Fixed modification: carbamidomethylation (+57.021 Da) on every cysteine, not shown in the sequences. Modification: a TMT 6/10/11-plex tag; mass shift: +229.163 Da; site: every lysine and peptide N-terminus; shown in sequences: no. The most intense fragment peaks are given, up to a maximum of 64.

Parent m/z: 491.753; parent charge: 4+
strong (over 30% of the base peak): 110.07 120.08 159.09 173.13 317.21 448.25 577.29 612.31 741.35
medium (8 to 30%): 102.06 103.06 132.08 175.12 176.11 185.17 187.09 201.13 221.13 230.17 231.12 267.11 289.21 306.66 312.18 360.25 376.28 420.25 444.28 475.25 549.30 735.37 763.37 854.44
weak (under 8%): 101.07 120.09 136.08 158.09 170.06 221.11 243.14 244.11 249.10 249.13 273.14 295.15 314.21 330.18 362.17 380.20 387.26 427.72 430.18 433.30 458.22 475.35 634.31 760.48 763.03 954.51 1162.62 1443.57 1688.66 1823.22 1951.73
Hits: {"SMEWFTVIEHYHR": "near certain"}
Calculated mass: 1962.9613 Da; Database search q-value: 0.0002; Precursor neutral mass: 1962.983 Da; Order not shown by the fragments: F5-V7
Fragment assignments: {"102.06": "immonium E", "110.07": "immonium H", "120.08": "immonium F", "136.08": "immonium Y", "158.09": "y1-NH3", "159.09": "immonium W", "173.13": "int(TV-CO)", "175.12": "y1", "201.13": "int(TV)", "221.13": "int(FT-CO)", "230.17": "cleaved tag", "231.12": "int(FT-H2O)", "243.14": "int(IE)", "249.10": "int(EH-H2O)", "249.13": "int(FT)", "267.11": "int(EH)", "289.21": "a1", "295.15": "y2-NH3", "306.66": "y4 2+", "312.18": "y2", "314.21": "int(TVI)", "317.21": "b1", "362.17": "y5-H2O 2+", "380.20": "int(IEH)", "420.25": "a2", "427.72": "y6 2+", "430.18": "int(EHY)", "448.25": "b2", "458.22": "y3-NH3", "475.25": "y3", "549.30": "a3", "577.29": "b3", "612.31": "y4", "735.37": "a4", "741.35": "y5", "763.37": "b4", "854.44": "y6"}

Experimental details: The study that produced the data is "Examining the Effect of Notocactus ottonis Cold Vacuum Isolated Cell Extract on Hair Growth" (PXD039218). Sample details: organism: Mus musculus; material: skin; treatment: vehicle (propylene glycol, ethanol, water); time: 1 week; fraction: 4. Proteolysis was carried out with trypsin. Mass spectrometer Q Exactive, fragmentation HCD.